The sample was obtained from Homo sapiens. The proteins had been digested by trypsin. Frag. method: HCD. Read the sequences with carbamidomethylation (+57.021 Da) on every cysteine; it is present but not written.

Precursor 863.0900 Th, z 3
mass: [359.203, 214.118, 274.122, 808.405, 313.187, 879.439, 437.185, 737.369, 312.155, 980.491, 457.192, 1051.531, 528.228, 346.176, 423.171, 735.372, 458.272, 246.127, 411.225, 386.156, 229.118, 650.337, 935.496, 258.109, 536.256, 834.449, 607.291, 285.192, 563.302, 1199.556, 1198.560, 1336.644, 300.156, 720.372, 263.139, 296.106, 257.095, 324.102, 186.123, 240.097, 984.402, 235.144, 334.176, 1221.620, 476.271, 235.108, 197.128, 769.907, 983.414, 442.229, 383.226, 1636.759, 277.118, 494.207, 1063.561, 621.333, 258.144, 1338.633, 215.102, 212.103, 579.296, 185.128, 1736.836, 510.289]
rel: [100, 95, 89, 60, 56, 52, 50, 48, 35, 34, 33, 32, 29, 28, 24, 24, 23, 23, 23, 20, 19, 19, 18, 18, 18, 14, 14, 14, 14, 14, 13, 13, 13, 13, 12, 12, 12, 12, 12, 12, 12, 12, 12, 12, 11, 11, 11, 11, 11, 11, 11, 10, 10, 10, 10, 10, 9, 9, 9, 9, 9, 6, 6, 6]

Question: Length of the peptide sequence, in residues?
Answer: 24 residues in total.

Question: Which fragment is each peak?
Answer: {"186.123": "a(2)", "214.118": "b(2)", "285.192": "a(3)", "312.155": "internal PVD", "313.187": "b(3)", "359.203": "y(3)", "411.225": "internal PVDV", "442.229": "b(4)", "458.272": "y(4)", "510.289": "internal PVDVV", "621.333": "y(5)", "735.372": "y(6)", "834.449": "y(7)", "935.496": "y(8)", "1063.561": "y(9)", "1221.620": "y(11)", "1336.644": "y(12)", "1636.759": "y(15)"}

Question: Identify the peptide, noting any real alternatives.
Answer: (carb)-GLVEPVDVVDNADGTQTVNYVPSR - 0.99

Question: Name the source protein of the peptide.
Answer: Filamin-A (FLNA, P21333), residues 1492 to 1515.

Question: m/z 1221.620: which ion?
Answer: The identity of the m/z 1221.620 peak is y(11): the last 11 residues (GTQTVNYVPSR), charge 1+.

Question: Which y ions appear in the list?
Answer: y3, y4, y5, y6, y7, y8, y9, y11, y12 and y15.

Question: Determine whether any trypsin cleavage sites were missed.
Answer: No.